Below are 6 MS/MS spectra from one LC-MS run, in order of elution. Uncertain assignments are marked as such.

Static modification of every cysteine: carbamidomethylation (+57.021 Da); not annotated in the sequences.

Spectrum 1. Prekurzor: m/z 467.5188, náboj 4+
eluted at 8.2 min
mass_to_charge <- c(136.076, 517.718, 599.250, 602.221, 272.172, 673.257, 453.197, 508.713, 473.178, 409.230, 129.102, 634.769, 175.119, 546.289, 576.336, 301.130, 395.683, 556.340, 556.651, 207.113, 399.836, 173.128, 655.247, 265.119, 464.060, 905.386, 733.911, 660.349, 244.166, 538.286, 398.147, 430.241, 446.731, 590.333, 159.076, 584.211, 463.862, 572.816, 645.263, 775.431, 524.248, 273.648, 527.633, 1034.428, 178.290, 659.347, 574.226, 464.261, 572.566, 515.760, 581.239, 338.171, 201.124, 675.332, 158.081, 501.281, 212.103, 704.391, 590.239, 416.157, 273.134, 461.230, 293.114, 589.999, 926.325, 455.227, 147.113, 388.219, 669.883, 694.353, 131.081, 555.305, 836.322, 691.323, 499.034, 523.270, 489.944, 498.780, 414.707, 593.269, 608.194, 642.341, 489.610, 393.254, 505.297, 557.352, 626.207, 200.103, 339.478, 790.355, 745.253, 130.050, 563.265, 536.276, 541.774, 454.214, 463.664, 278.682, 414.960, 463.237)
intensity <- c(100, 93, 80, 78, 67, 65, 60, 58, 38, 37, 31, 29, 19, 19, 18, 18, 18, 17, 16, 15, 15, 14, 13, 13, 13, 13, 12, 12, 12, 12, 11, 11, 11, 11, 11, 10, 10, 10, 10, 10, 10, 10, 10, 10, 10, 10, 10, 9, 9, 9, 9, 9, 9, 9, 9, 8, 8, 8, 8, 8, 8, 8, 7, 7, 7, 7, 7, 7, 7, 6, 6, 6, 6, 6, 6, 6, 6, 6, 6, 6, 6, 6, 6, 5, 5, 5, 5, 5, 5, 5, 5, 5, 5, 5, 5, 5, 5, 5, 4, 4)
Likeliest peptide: VTSLQGRPQDTKPGVKR - fairly confident, 90%
PTMs: none
Chemical formula: C79H139N27O25
Precursor error: +1.4 ppm
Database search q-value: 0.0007
Protein match: RNA-binding protein 33 (Rbm33, Q9CXK9)
Location: 1008-1024
Peak assignments:
173.128	a2
175.119	y1
201.124	b2
278.682	y5²⁺
393.254	y7²⁺
489.610	y13³⁺
489.944	y13³⁺ 13C
589.999	y16³⁺
590.333	y16³⁺ 13C
669.883	y12²⁺
733.911	y13²⁺
Probable second peptide in the scan: HYNGEAYEDDEHHPR, 4+, precursor 467.95. Ions: y2 272.172, b2 301.130, y3 409.230, y4 546.289, y5 675.332, y6 790.355, y7 905.386, y8 1034.428

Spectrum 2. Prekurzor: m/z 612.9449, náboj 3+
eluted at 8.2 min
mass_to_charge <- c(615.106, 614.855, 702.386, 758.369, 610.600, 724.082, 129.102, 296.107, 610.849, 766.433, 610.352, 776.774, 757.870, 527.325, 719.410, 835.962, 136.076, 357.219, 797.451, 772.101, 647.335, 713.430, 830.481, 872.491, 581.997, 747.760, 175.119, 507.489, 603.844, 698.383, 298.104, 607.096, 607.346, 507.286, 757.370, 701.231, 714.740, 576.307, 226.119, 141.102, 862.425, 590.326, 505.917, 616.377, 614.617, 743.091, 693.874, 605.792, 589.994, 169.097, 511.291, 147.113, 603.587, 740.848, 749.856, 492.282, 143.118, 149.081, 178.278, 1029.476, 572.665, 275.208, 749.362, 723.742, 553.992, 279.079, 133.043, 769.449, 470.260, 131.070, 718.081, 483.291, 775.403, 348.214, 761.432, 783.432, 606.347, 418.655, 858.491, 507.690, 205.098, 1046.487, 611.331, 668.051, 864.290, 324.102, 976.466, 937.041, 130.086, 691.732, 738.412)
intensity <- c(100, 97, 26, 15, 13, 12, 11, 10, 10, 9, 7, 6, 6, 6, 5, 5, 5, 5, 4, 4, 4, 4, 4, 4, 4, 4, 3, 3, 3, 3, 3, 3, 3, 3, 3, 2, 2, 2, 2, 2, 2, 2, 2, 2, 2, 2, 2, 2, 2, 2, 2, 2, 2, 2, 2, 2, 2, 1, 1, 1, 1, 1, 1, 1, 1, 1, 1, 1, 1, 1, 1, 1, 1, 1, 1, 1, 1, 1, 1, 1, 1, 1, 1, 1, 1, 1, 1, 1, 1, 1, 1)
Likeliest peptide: CYPQENEDGQNVQKK - fairly confident, 90%
PTMs: only the fixed ones
Chemical formula: C75H117N23O29S
Precursor error: +1.1 ppm
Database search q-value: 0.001
Protein match: RING finger protein 17 (Rnf17, Q99MV7)
Location: 308-322
Peak assignments:
129.102	y1-H2O
130.086	y1-NH3
133.043	a1
136.076	immonium Y
147.113	y1
275.208	y2
296.107	a2
324.102	b2
616.377	y5
757.370	y13²⁺

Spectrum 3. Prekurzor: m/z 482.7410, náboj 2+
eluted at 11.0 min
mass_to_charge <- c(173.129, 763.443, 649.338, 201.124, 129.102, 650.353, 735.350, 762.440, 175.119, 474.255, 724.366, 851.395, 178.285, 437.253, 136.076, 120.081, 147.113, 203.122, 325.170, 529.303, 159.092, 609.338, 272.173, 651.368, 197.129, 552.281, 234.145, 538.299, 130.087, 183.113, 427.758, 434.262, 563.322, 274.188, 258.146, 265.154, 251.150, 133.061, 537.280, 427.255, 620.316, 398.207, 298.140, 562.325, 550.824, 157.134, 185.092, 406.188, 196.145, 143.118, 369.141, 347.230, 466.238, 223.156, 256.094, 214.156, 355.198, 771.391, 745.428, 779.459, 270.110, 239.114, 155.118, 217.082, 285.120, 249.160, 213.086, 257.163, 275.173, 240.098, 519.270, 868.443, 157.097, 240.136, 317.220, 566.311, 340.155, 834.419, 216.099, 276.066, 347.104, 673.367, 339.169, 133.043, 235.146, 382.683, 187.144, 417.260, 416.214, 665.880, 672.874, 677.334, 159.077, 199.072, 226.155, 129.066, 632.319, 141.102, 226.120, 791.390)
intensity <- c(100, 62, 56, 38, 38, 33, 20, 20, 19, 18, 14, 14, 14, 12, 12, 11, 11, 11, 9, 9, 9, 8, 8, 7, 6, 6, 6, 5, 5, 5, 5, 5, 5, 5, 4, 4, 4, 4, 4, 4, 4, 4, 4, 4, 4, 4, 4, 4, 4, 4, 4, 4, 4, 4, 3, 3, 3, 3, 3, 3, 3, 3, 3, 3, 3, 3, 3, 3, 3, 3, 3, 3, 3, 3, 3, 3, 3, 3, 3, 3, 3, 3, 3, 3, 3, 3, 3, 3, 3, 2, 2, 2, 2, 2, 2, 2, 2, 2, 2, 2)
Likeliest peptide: LSDPDYVR - confident, 99%
PTMs: none
Chemical formula: C42H65N11O15
Precursor error: +1.3 ppm
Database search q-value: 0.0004
Peak assignments:
136.076	immonium Y
173.129	a2
175.119	y1
183.113	b2-H2O
201.124	b2
257.163	y2-NH3
274.188	y2
298.140	b3-H2O
325.170	y5²⁺
382.683	y6²⁺
437.253	y3
552.281	y4
649.338	y5
851.395	y7

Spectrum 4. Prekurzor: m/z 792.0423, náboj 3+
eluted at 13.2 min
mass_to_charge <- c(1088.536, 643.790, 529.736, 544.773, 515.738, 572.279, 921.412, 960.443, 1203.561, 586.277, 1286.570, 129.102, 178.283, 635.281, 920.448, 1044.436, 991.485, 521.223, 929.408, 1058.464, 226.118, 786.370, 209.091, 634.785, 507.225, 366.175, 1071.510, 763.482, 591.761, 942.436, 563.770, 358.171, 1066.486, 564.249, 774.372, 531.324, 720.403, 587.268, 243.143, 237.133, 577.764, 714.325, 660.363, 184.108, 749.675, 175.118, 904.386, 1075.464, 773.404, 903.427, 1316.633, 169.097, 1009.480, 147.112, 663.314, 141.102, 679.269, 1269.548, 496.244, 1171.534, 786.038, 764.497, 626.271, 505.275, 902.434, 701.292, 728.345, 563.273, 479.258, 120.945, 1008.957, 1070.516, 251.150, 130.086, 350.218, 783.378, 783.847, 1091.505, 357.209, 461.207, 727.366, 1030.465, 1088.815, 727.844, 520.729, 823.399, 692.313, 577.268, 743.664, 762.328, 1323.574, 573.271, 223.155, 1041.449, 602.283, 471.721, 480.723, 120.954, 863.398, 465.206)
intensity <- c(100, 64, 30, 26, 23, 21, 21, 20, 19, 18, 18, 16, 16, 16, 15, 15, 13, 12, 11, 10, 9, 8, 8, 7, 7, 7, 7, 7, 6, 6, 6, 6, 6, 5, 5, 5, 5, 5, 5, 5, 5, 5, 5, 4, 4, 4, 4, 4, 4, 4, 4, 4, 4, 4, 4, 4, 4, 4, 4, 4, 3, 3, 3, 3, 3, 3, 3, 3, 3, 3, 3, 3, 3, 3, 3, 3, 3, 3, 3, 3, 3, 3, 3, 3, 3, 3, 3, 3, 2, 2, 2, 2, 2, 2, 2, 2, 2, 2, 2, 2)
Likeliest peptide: TLYETEVFSTDFSNVSAAQHK - tentative, 60%
Peak assignments:
129.102	y1-H2O
130.086	y1-NH3
147.112	y1
358.171	SAAQ internal
544.773	y10²⁺
602.283	y11²⁺
786.038	precursor-H2O³⁺
786.370	precursor-NH3³⁺
1070.516	b9
1071.510	y10-NH3
1088.536	y10
1171.534	b10
1203.561	y11
1286.570	b11

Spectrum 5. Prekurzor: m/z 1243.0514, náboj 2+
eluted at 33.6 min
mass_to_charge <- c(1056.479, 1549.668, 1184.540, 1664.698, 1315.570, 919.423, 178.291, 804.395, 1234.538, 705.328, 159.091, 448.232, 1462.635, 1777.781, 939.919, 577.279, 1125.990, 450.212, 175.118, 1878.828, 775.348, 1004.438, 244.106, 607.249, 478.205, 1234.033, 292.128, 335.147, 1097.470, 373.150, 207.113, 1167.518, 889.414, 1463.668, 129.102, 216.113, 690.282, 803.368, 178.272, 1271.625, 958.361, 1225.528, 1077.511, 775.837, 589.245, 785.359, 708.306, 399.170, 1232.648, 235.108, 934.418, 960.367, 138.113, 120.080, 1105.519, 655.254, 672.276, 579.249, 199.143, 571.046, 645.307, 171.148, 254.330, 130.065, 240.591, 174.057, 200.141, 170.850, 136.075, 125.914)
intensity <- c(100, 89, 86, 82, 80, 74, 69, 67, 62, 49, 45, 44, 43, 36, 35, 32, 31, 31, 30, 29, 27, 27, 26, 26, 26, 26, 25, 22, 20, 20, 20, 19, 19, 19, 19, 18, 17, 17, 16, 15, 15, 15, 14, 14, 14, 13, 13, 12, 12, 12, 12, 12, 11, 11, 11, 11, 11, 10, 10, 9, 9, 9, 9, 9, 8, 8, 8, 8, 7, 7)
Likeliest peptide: SFGWETLDSFMQHDVQELCR - confident, 99%
PTMs: only the fixed ones
Chemical formula: C108H157N29O35S2
Precursor error: +1.8 ppm
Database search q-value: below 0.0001
Protein match: Ubiquitin carboxyl-terminal hydrolase 7 (Usp7, Q6A4J8)
Location: 283-302
Peak assignments:
120.080	immonium F
159.091	immonium W
175.118	y1
207.113	a2
216.113	GW-CO internal
235.108	b2
244.106	GW internal
292.128	b3
335.147	y2
373.150	GWE internal
448.232	y3
450.212	a4
478.205	b4
577.279	y4
579.249	a5
589.245	b5-H2O
607.249	b5
690.282	b6-H2O
705.328	y5
708.306	b6
775.348	y12²⁺
803.368	b7-H2O
804.395	y6
919.423	y7
939.919	y15²⁺
1004.438	y16²⁺
1056.479	y8
1097.470	y17²⁺
1125.990	y18²⁺
1167.518	y9-NH3
1184.540	y9
1234.033	precursor-H2O²⁺
1234.538	precursor-NH3²⁺
1315.570	y10
1462.635	y11
1549.668	y12
1664.698	y13
1777.781	y14
1878.828	y15

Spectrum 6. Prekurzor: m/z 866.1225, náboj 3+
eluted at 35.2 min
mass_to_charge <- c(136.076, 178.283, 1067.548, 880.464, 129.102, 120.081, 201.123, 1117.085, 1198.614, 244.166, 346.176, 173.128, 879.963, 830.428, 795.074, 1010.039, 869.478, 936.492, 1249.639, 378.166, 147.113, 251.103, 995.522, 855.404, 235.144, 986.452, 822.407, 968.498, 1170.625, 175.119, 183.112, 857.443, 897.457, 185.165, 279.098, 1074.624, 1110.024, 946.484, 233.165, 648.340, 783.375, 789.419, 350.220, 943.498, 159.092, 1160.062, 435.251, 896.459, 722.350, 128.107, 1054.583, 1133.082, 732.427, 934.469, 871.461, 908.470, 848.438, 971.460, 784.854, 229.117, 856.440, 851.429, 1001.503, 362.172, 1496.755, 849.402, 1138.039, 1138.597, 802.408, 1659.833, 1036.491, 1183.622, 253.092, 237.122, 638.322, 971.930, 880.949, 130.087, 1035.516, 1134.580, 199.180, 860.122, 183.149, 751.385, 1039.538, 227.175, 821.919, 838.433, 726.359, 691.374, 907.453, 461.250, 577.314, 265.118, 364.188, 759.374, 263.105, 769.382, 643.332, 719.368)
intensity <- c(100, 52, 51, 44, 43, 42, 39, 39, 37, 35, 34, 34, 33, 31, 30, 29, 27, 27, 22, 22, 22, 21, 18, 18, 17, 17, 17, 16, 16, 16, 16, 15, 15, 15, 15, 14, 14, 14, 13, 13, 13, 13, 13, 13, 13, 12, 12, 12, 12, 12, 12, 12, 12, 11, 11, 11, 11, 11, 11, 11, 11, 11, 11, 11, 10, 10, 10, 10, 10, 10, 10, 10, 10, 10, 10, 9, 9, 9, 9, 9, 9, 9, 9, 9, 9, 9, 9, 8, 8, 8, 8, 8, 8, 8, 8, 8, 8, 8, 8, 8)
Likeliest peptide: VTYVDFLVYDVLDQHRIFEPK - confident, 99%
PTMs: none
Chemical formula: C123H182N28O34
Precursor error: +3.2 ppm
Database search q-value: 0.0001
Protein match: Glutathione S-transferase Mu 2 (Gstm2, P15626)
Location: 153-173
Peak assignments:
120.081	immonium F
129.102	y1-H2O
130.087	y1-NH3
136.076	immonium Y
147.113	y1
173.128	a2
183.112	b2-H2O
201.123	b2
244.166	y2
346.176	b3-H2O
362.172	VDF internal
364.188	b3
378.166	YVD internal
821.919	y13-NH3²⁺
830.428	y13²⁺
838.433	b7
860.122	precursor-H2O³⁺
879.963	y14²⁺
880.464	y14²⁺ 13C
1010.039	y16²⁺
1054.583	y8
1067.548	y17²⁺
1117.085	y18²⁺
1198.614	y19²⁺
1659.833	y13
Probable second peptide in the scan: VIHDNFGIVEGLMTTVHAITATQK, 3+, precursor 865.79. Ions: b3 350.220, b6 726.359, y7 732.427, b7 783.375, y8 869.478, b8 896.459

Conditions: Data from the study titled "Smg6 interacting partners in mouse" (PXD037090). Taxonomy: Mus musculus. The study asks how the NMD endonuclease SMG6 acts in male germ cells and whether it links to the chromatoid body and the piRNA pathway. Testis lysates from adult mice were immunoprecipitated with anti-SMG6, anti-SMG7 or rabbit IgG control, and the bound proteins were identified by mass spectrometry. Recorded for this sample: material: chromatoid body from testis; genotype: Smg6 germ-cell conditional knockout (Ngn3-Cre); extract: DDX4 immunoprecipitation (chromatoid body isolation). The proteins were cleaved with trypsin. The instrument was LTQ Orbitrap Elite, and the fragmentation method was HCD.